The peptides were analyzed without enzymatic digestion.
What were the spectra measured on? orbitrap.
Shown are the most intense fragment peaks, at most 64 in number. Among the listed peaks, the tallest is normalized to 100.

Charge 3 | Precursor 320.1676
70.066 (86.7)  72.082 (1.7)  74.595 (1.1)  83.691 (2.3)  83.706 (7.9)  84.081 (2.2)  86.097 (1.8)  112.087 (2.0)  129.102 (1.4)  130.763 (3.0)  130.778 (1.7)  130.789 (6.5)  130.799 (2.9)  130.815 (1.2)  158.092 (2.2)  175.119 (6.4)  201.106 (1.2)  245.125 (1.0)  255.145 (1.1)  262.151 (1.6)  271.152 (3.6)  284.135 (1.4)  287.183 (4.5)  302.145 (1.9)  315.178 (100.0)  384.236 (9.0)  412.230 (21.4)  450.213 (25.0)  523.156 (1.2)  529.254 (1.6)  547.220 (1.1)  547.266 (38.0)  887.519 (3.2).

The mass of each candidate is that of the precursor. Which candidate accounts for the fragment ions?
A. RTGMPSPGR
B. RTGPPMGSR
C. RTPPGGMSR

Best fit: B
Matched b and y ions by option: 3 for A, 8 for B and 4 for C.

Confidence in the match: 0.99
Fragment matches: 175.119 (y1+) | 262.151 (y2+) | 450.213 (y4+) | 547.266 (y5+) | 315.178 (b3+) | 158.092 (b3++) | 412.230 (b4+) | 255.145 (b5++) | 245.125 (y2-NH3+) | 302.145 (y3-NH3+) | 529.254 (y5-H2O+) | 287.183 (a3+) | 384.236 (a4+) | 70.066 (P immonium) | 112.087 (R-NH3 immonium)